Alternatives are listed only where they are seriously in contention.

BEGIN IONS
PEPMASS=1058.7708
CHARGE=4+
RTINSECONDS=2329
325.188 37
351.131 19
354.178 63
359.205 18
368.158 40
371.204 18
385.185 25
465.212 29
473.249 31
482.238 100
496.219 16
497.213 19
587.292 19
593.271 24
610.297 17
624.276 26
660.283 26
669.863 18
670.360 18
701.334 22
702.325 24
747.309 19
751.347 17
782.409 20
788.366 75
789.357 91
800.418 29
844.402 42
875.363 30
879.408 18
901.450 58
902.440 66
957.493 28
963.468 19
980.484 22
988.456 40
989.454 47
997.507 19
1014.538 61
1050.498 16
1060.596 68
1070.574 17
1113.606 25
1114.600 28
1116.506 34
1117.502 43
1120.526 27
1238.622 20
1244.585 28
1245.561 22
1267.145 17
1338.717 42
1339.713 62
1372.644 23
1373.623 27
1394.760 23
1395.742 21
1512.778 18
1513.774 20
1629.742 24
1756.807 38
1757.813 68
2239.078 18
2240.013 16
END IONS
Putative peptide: HGSTNYSQLQ(+0.98)QQQQQPQQQPQQQSSPQVIISNNNSPR, probability 0.45; HGSTNYSQLQQ(+0.98)QQQQPQQQPQQQSSPQVIISNNNSPR, probability 0.15; HGSTNYSQLQQQQQQPQQQPQQQSSPQVIISNNNSPR at M+1, probability 0.15; HGSTNYSQLQQQ(+0.98)QQQPQQQPQQQSSPQVIISNNNSPR, probability 0.05
Protein: PH domain-containing protein DDB_G0275795 (DDB_G0275795, Q1ZXL0)
Residues: 423-459
Protein's organism: Dictyostelium discoideum
Precursor neutral mass: 4231.054 Da
Annotated peaks (top candidate): 482.24 internal QQQP | 788.37 y7+ | 1757.81 b15+ | 354.18 internal QQP | 1339.71 y12+ M+1 | 1014.54 y9+ | 901.45 y8+ | 989.45 b9+ M+1 | 1117.50 b10+ | 1338.72 y12+ | 988.46 b9+ | 325.19 internal PQV | 473.25 y4+ | 875.36 b8+ | 1114.60 y10+ M+1 | 1373.62 b12+ | 660.28 b6+ | 1113.61 y10+ | 385.19 internal QQQ | 1629.74 b14+ | 1245.56 b11+ | 701.33 y6+ | 1513.77 y14+ M+1 | 497.21 b5+ | 747.31 b7+ | 997.51 y18++ | 587.29 y5+ | 879.41 b15++ | 359.21 y3+ | 670.36 y12++ M+1 | 669.86 y12++ | 1512.78 y14+ | 751.35 b13++

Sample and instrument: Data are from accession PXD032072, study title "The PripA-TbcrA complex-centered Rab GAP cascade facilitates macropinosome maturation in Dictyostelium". The biological source of the sample is Dictyostelium discoideum. Proteins were proteolysed with trypsin. Measured on Q Exactive (HCD).